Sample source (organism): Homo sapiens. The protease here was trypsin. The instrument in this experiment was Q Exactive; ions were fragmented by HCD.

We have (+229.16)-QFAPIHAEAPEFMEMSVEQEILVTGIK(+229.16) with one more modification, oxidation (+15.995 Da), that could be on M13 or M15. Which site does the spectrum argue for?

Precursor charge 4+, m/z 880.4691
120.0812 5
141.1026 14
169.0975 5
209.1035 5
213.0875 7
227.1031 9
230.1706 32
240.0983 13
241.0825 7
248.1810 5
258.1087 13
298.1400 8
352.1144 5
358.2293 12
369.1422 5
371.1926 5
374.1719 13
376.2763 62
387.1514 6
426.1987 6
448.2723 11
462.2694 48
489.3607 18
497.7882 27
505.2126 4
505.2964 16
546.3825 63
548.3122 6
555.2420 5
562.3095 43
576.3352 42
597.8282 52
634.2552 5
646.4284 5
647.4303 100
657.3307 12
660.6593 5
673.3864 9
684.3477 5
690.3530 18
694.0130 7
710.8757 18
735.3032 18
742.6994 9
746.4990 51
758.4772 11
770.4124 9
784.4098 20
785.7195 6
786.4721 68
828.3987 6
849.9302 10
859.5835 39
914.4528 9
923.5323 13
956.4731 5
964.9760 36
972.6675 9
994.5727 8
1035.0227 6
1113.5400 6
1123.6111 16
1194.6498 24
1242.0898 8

The location is M15: (+229.16)-QFAPIHAEAPEFMEM(+15.99)SVEQEILVTGIK(+229.16). The fragment evidence, b13²⁺ at 849.9302 and b14²⁺ at 914.4528, agrees with M15 but not with M13.

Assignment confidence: good
Ion assignments: y1 = 376.28 | y2 = 489.36 | y3 = 546.38 | y4 = 647.43 | y5 = 746.50 | y6 = 859.58 | y7 = 972.67 | b1 = 358.23 | b2 = 505.30 | b3 = 576.34 | b4 = 673.39 | b5 = 786.47 | b6 = 923.53 | b6²⁺ = 462.27 | b7 = 994.57 | b7²⁺ = 497.79 | b8 = 1123.61 | b8²⁺ = 562.31 | b9 = 1194.65 | b9²⁺ = 597.83 | b11²⁺ = 710.88 | b12²⁺ = 784.41 | b13²⁺ = 849.93 | b14²⁺ = 914.45 | a5 = 758.48 | internal AP-CO = 141.10 | internal AP = 169.10 | internal HA = 209.10 | internal PE = 227.10 | internal EQ-H2O = 240.10 | internal EQ = 258.11 | internal EAP = 298.14 | internal EQE-H2O = 369.14 | internal QEI = 371.19 | internal PEF = 374.17 | internal EQE = 387.15 | internal PEFM = 505.21 | internal PEFME = 634.26 | F immonium = 120.08 | tag ion = 230.17